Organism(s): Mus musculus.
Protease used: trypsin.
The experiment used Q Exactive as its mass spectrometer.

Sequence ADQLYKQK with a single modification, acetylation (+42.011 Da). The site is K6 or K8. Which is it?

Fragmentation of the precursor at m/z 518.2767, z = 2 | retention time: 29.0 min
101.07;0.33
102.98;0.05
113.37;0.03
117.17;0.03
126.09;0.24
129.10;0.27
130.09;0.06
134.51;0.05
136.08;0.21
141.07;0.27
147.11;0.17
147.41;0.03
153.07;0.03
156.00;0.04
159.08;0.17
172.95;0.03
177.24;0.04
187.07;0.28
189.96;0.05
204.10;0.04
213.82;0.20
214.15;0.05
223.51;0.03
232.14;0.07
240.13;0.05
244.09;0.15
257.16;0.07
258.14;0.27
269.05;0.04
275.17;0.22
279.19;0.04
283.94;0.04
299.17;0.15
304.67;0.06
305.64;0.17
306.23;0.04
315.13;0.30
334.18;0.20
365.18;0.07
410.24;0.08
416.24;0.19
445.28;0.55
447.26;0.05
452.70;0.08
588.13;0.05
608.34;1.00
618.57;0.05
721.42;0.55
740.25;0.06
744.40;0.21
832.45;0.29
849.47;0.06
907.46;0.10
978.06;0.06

The site is K6, and the peptide is written ADQLYK[+42.0106]QK. The site that agrees with y1+ at 147.11 and y2+ at 275.17 is K6 and not K8.

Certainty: 99%
Fragment ions: 101.07 [immonium Q] | 126.09 [immonium K(ac)-NH3] | 129.10 [y1-H2O+] | 130.09 [y1-NH3+] | 136.08 [immonium Y] | 147.11 [y1+] | 159.08 [a2+] | 187.07 [b2+] | 244.09 [internal-DQ] | 257.16 [y2-H2O+] | 258.14 [y2-NH3+] | 275.17 [y2+] | 299.17 [internal-K[+42.0106]Q] | 304.67 [y4++] | 315.13 [b3+] | 334.18 [internal-YK[+42.0106]] | 445.28 [y3+] | 447.26 [internal-LYK[+42.0106]] | 608.34 [y4+] | 721.42 [y5+] | 832.45 [y6-NH3+] | 849.47 [y6+]